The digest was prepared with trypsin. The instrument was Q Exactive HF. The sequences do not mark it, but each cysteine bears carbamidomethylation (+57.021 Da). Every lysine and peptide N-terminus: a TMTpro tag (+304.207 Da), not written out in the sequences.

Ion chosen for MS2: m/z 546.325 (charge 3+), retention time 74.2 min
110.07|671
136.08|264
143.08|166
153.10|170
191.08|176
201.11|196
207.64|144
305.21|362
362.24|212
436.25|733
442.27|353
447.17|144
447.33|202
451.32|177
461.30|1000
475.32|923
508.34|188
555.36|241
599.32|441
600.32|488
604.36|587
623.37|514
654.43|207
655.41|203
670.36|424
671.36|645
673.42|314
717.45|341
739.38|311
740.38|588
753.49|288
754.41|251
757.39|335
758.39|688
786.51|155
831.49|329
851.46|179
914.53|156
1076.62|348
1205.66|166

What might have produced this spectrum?
GIPTLPMN(deam)GK
Confidence: very strong, 99%

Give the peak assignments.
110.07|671 unassigned
136.08|264 unassigned
143.08|166 unassigned
153.10|170 unassigned
191.08|176 unassigned
201.11|196 unassigned
207.64|144 unassigned
305.21|362 whole tag
362.24|212 b1+
436.25|733 unassigned
442.27|353 unassigned
447.17|144 unassigned
447.33|202 a2+
451.32|177 y1+
461.30|1000 unassigned
475.32|923 b2+
508.34|188 y2+
555.36|241 unassigned
599.32|441 unassigned
600.32|488 unassigned
604.36|587 unassigned
623.37|514 y3+
654.43|207 unassigned
655.41|203 b4-H2O+
670.36|424 unassigned
671.36|645 unassigned
673.42|314 b4+
717.45|341 unassigned
739.38|311 unassigned
740.38|588 unassigned
753.49|288 unassigned
754.41|251 y4+
757.39|335 unassigned
758.39|688 unassigned
786.51|155 b5+
831.49|329 unassigned
851.46|179 y5+
914.53|156 unassigned
1076.62|348 unassigned
1205.66|166 unassigned